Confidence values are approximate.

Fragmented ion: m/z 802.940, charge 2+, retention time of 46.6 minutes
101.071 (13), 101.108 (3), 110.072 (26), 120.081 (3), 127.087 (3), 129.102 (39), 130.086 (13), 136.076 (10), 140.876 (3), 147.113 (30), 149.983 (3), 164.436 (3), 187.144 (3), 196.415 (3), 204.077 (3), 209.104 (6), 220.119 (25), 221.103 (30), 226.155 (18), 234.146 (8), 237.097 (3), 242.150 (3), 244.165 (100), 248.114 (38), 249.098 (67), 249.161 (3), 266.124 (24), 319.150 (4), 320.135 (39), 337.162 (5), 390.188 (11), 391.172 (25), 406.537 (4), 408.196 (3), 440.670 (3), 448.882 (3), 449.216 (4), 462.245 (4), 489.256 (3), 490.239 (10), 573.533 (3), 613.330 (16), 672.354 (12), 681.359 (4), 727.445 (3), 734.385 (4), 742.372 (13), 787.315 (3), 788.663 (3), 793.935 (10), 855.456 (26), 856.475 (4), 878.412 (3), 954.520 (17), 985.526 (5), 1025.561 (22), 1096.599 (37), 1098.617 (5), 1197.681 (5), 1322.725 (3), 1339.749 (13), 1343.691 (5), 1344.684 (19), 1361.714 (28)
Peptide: QHAAVLEERVLDPK, very high, 99%
Theoretical neutral mass: 1603.8682 Da
Matched intensity: 69%
Cleavages seen: 9 of 13
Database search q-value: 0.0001
From protein: Bifunctional 3'-phosphoadenosine 5'-phosphosulfate synthase 2 (Papss2, O88428)
Protein's organism: Mus musculus
Measured neutral mass: 1603.865 Da
Peak annotations: y2 at 244.165, b2-NH3 at 249.098, y1-H2O at 129.102, b3-NH3 at 320.135, b2-H2O at 248.114, y1 at 147.113, b12 at 1361.714, immonium H at 110.072, b4-NH3 at 391.172, b2 at 266.124, b12-NH3 at 1344.684, y2-H2O at 226.155, y12 at 1339.749, a1 at 101.071, y1-NH3 at 130.086, b12-H2O++ at 672.354, b4-H2O at 390.188, b5-NH3 at 490.239, prec-H2O++ at 793.935, HA internal at 209.104, y8 at 985.526, b3 at 337.162, b12-H2O at 1343.691, y10 at 1197.681, y9 at 1098.617, b3-H2O at 319.150, y7 at 856.475, b12++ at 681.359, y12-NH3 at 1322.725, AAV internal at 242.150, b5-H2O at 489.256, y6 at 727.445, immonium K at 101.108, b4 at 408.196

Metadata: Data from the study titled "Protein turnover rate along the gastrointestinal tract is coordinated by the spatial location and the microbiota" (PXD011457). Sample source (organism): Mus musculus. Recorded for this sample: fraction: SAX fraction pH 11. Protease for the digest: trypsin. Fragmented by HCD.